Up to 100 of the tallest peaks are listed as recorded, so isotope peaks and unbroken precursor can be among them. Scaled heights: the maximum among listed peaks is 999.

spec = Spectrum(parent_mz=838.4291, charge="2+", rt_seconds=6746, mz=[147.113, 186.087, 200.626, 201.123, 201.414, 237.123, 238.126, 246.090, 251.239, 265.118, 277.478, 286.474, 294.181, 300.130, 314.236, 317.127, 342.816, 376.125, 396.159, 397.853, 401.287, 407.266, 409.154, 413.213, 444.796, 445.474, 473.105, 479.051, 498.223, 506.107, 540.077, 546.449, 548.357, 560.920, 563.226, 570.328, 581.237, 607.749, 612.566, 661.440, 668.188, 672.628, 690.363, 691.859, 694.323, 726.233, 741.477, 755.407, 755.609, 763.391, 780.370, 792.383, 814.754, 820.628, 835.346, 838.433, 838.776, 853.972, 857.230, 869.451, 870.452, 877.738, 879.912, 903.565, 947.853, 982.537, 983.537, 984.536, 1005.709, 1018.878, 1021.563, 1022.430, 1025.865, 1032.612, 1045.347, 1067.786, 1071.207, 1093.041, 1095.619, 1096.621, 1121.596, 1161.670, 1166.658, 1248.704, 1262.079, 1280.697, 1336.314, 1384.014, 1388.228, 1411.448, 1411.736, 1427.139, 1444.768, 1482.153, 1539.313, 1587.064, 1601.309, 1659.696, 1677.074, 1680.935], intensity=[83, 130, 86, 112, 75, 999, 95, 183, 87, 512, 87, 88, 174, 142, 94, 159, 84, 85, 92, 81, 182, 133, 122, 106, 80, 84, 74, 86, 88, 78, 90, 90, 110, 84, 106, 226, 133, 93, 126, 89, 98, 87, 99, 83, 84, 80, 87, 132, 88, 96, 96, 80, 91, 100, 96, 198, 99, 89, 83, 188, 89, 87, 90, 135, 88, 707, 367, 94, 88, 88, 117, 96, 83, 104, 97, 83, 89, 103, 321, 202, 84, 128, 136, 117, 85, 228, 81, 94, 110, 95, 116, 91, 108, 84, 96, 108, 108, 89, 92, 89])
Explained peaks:
- y1, 147.113
- y2, 294.181
- y3, 407.266
- y4, 570.328
- y6, 755.407
- y7, 869.451
- y8, 982.537
- y9, 1095.619
- y10, 1166.658
- y11, 1280.697
- y12, 1411.736
- b2, 265.118
- b3, 396.159
- b5, 581.237
- b6, 694.323
- b5-H2O, 563.226
- a2, 237.123
- p++, 838.433
- internal NNA, 300.130
- internal MNA, 317.127
- internal YMN, 409.154
- internal LNNA, 413.213
- a2 isotope, 238.126
- y7 isotope, 870.452
- y8 isotope, 983.537
- y8 2nd isotope, 984.536
- y9 isotope, 1096.621
Peptide matches:
1. TYMNAILNNAYLFK: 99%
Formula: C78H118N18O21S; Calculated monoisotopic mass: 1674.8440 Da; Bond coverage: 11 of 13; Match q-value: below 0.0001; Species: Chlamydomonas reinhardtii; Observed mass: 1674.844 Da; Order not fixed by the main ion series: T1-Y2, N9-A10

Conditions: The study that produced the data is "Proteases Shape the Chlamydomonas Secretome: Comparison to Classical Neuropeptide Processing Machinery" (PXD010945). In terms of species, the sample is from Chlamydomonas reinhardtii. Sample details: material: soluble secretome of mating gametes; extract: SDS-PAGE gel slice, tryptic digest. Proteins were digested with trypsin. The data come from Orbitrap Fusion.